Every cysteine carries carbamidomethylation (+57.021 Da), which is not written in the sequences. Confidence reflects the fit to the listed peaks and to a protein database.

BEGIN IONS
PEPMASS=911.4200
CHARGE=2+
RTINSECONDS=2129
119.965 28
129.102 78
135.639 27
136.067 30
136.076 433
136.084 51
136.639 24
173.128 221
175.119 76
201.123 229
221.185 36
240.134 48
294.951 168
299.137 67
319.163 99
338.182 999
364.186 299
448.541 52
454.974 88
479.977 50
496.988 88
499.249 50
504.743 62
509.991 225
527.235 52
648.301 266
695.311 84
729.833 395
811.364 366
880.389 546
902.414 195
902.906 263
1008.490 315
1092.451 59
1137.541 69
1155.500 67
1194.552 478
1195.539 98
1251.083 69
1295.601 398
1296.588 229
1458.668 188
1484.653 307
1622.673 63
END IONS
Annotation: 175.119 y_1 +R, 338.182 y_2 +Y, 695.311 y_5 +NQD, 880.389 y_7 +GQ, 1008.490 y_8 +K, 504.743 y_8++, 1194.552 y_10 +GE, 1295.601 y_11 +T, 648.301 y_11++, 1458.668 y_12 +Y, 729.833 y_12++, 811.364 y_13++ +Y, 201.123 b_2 +SL, 364.186 b_3 +Y, 1484.653 b_13, 173.128 a_2, 902.414 parent-H2O++, 902.906 parent-NH3++, 136.076 Imm-Y
Rank 1: SLYYTGEKGQNQDYR
Reliability: 0.99
Theoretical neutral mass: 1820.8329 Da
Matched intensity: 76%
Protein match: Nucleolin (NCL, P19338)
Residues: 460-474
Species: Homo sapiens
Order taken from the database: S1-L2, G6-E7, G9-Q10, N11-D13

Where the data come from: Organism: Homo sapiens. Spectra were acquired by HCD fragmentation.